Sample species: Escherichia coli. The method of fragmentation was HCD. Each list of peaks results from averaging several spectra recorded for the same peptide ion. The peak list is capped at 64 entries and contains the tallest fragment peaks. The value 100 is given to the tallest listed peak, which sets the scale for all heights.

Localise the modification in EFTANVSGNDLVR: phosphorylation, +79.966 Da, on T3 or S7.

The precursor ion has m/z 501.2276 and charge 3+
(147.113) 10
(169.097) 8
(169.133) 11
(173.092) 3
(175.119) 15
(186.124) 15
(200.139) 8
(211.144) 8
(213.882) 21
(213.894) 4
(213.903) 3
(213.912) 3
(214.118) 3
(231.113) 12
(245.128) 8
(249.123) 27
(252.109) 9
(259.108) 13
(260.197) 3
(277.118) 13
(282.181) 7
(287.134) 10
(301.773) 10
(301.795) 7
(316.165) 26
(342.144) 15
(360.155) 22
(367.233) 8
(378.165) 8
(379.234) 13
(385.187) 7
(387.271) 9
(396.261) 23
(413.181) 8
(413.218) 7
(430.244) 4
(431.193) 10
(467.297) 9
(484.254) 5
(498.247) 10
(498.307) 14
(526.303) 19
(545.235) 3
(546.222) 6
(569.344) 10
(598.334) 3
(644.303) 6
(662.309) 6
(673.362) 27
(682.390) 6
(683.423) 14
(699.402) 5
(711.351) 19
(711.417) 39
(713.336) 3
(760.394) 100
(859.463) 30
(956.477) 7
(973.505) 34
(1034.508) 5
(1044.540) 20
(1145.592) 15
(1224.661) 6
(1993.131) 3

The modification lies on T3, hence EFT[+79.9663]ANVSGNDLVR. A fit to y7 at 760.394, y8 at 859.463 and y9 at 973.505 is obtained with T3 and not with S7.

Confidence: 95%
Other candidates: EFTANVS[+79.9663]GNDLVR (prob. 5%)
Fragment assignments (top candidate): y7 = 760.394, y9 = 973.505, y8 = 859.463, y6 = 673.362, a2 = 249.123, b3-H3PO4 = 360.155, y10 = 1044.540, y1 = 175.119, int(NV-CO) = 186.124, b2-H2O = 259.108, b2 = 277.118, b4-H3PO4 = 431.193, y3 = 387.271, y9-NH3 = 956.477, b6-H3PO4 = 644.303, b5-H3PO4 = 545.235, y5-H2O = 598.334, int(NV) = 214.118